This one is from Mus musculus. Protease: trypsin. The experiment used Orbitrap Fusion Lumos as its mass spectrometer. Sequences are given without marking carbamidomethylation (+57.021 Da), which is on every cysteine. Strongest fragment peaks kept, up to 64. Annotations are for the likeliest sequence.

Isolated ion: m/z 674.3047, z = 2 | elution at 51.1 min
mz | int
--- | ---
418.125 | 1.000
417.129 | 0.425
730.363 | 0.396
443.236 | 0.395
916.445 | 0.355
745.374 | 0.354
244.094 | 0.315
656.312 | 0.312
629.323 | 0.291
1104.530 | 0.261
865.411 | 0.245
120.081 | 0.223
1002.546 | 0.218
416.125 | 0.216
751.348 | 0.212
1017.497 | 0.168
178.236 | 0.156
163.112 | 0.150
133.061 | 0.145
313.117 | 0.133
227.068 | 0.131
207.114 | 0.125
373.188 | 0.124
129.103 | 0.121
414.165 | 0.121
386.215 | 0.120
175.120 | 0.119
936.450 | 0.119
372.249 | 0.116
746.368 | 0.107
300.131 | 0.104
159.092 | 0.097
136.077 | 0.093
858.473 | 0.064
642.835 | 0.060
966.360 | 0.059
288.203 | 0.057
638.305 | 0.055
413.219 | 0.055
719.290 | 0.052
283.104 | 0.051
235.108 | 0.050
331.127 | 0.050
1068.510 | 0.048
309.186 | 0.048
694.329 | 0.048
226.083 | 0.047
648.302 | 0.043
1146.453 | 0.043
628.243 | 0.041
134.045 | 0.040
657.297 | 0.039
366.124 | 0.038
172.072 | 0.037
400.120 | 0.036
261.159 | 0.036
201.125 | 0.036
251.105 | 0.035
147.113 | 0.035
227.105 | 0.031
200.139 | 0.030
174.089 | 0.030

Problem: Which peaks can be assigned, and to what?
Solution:
mz,ion
175.120,y(1) +R
386.215,y(4) +PGG
443.236,y(5) +G
629.323,y(6) +W
730.363,y(7) +T
916.445,y(8) +W
1017.497,y(9) +T
1104.530,y(10) +S
244.094,b(2) +DQ
331.127,b(3) +S
226.083,b(2)-H2O
227.068,b(2)-NH3
313.117,b(3)-H2O
414.165,b(4)-H2O
159.092,immonium W

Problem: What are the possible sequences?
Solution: DQSTWTWGPGGR
P(correct): 99%

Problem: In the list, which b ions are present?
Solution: b2 and b3.

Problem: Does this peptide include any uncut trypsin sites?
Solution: None present.

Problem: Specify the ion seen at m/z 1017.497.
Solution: m/z 1017.497 is labelled y(9), which refers to the last 9 residues (TWTWGPGGR), charge 1+.

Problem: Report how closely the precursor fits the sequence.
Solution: The theoretical m/z is 674.3075, which gives an error of -4.1 ppm.